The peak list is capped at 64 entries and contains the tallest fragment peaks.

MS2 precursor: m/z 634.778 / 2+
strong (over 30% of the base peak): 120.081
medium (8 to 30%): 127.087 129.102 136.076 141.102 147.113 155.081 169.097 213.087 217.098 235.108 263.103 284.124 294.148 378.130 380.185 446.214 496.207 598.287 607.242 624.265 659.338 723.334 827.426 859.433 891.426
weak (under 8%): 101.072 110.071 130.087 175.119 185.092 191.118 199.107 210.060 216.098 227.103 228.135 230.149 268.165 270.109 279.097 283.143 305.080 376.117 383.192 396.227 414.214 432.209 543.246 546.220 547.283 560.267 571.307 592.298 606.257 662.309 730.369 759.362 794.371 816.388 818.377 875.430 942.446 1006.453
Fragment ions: 147.11 is y1 +K | 294.15 is y2 +M[+15.9949] | 496.21 is y4 +SD | 624.27 is y5 +Q | 723.33 is y6 +V | 794.37 is y7 +A | 891.43 is y8 +P | 446.21 is y8^2 | 1006.45 is y9 +D | 263.10 is b2 +FD | 378.13 is b3 +D | 546.22 is b5 +PA | 129.10 is y1-H2O | 130.09 is y1-NH3 | 230.15 is y2-CH4SO | 432.21 is y4-CH4SO | 560.27 is y5-CH4SO | 606.26 is y5-H2O | 607.24 is y5-NH3 | 659.34 is y6-CH4SO | 730.37 is y7-CH4SO | 827.43 is y8-CH4SO | 414.21 is y8-CH4SO^2 | 942.45 is y9-CH4SO | 235.11 is a2 | 141.10 is int(PA-CO) | 169.10 is int(PA) | 185.09 is int(DP-CO) | 213.09 is int(DP) | 216.10 is int(QS) | 228.14 is int(VQ) | 268.17 is int(PAV) | 284.12 is int(DPA) | 383.19 is int(DPAV) | 396.23 is int(PAVQ) | 598.29 is int(PAVQSD) | 101.07 is immonium Q | 120.08 is immonium F
ID: FDDPAVQSDM[+15.9949]K
How sure: secure, 99%
Alternatives: -
PTMs: oxidation on M10; Elemental formula: C53H81N13O21S; Calculated mass: 1267.5391 Da; Backbone bonds with an ion: 8 of 10; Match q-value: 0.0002; Source protein: Heat shock protein hsp-1 (hsp-1, P09446); Residues: 78-88; Neutral mass: 1267.541 Da; Order not shown by the fragments: F1-D2, S8-D9

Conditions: Species in the dataset: Caenorhabditis elegans and Homo sapiens. The digesting enzyme was trypsin. Spectra from Q Exactive HF, fragmentation method HCD.